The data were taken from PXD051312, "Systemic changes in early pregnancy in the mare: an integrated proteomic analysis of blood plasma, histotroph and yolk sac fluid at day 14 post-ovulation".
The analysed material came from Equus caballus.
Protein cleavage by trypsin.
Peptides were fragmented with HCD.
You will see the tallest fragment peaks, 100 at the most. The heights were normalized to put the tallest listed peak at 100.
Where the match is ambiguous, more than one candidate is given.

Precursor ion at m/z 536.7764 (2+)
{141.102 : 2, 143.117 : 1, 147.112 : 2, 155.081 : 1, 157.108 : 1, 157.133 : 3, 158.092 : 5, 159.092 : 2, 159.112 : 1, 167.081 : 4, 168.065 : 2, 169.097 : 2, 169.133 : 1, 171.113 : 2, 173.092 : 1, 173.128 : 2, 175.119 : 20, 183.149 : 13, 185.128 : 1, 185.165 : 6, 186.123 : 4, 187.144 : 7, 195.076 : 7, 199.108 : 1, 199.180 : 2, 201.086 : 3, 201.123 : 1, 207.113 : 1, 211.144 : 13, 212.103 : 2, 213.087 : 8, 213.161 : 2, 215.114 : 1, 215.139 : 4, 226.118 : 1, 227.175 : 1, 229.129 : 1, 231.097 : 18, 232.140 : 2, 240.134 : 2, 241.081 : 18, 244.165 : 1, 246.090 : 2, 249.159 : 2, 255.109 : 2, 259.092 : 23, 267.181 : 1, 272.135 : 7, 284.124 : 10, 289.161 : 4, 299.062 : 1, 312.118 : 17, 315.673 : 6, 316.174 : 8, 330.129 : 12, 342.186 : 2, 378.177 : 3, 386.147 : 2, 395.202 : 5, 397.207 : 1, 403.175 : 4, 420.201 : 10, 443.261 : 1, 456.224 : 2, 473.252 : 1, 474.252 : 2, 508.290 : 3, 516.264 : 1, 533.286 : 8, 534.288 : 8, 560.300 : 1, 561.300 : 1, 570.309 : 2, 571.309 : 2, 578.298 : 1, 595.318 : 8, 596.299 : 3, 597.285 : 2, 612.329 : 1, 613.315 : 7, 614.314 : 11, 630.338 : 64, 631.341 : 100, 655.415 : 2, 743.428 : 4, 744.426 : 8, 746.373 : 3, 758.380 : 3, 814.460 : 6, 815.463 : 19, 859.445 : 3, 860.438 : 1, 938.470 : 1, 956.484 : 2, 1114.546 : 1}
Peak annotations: 175.119: y1 +R, 289.161: y2 +N, 420.201: y3 +M, 533.286: y4 +L, 630.338: y5 +P, 315.673: y5++, 743.428: y6 +L, 814.460: y7 +A, 259.092: b2 +EE, 330.129: b3 +A, 157.108: y1-H2O, 158.092: y1-NH3, 272.135: y2-NH3, 403.175: y3-NH3, 516.264: y4-NH3, 613.315: y5-NH3, 241.081: b2-H2O, 312.118: b3-H2O, 231.097: a2, 157.133: int AL-CO, 173.092: int EA-CO, 183.149: int LP-CO, 185.128: int AL, 201.086: int EA, 211.144: int LP, 246.090: int MN, 342.186: int PLM, 456.224: int PLMN
Putative peptide: EEALPLMNR
Probability: 0.99
Alternative assignments: none
Precursor mass error: -0.0 ppm | Matched intensity: 48% | Cleavages seen: 7 of 8
Further peaks fit a co-eluting peptide: VIGKVSAPTYSIYGR, charge 3, m/z 537.63; its peaks: 213.161: b2, 232.140: y2, 395.202: y3, 508.290: y4, 595.318: y5, 655.415: b7, 758.380: y6, 956.484: y8, 1114.546: y10